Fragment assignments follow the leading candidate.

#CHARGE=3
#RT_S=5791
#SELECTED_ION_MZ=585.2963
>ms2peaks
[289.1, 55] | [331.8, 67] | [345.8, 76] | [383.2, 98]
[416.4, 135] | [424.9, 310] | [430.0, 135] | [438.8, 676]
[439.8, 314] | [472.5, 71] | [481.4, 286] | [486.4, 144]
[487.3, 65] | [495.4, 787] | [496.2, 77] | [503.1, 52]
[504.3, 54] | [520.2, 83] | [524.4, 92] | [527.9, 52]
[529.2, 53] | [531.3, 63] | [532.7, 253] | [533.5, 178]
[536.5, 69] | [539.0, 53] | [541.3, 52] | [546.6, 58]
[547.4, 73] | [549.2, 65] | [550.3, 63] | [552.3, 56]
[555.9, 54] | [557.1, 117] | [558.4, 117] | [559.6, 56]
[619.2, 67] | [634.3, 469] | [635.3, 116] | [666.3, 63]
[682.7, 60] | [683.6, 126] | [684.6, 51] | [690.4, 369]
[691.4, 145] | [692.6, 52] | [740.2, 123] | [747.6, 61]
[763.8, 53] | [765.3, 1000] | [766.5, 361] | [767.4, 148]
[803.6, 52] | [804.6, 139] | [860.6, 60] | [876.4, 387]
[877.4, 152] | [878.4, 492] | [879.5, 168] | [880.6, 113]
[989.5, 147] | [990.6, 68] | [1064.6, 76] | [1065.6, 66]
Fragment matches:
- 520.2: y_4
- 634.3: y_5 +N
- 765.3: y_6 +M
- 383.2: y_6++
- 878.4: y_7 +L
- 1064.6: y_8 +W
- 532.7: y_8++
- 289.1: b_5++
- 690.4: b_6 +L
- 876.4: b_7 +W
- 438.8: b_7++
- 989.5: b_8 +L
- 495.4: b_8++
- 683.6: b_11++ +MNM
- 740.2: b_12++ +I
- 804.6: b_13++ +E
- 486.4: b_8-H2O++
- 549.2: a_5
- 635.3: y_5 isotope
- 691.4: b_6 isotope
- 766.5: y_6 isotope
- 877.4: b_7 isotope
- 879.5: y_7 isotope
- 990.6: b_8 isotope
Best match: PLHNDLWLMNMIEK
Certainty: 0.99
Close rivals: none in contention
Intensity explained: 64%
Cleavages seen: 9 of 13
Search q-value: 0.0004
Precursor neutral mass: 1752.867 Da
Stretches of unproven order: P1-D5

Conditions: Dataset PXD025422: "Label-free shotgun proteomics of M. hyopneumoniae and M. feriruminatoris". The study covers Mesomycoplasma hyopneumoniae 232 and Mycoplasma feriruminatoris. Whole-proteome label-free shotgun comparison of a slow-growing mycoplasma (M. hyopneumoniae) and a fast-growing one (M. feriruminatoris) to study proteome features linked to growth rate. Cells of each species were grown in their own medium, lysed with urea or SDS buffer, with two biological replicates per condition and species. Experimental condition: strain: 232; material: cells; medium: Hayflick medium without glucose with 0.5% sodium pyruvate; time: 48 h growth. Digestion enzyme: trypsin. Which instrument and fragmentation? LTQ Orbitrap Velos and CID. Fragment masses are of low resolution, good to about 0.5 m/z.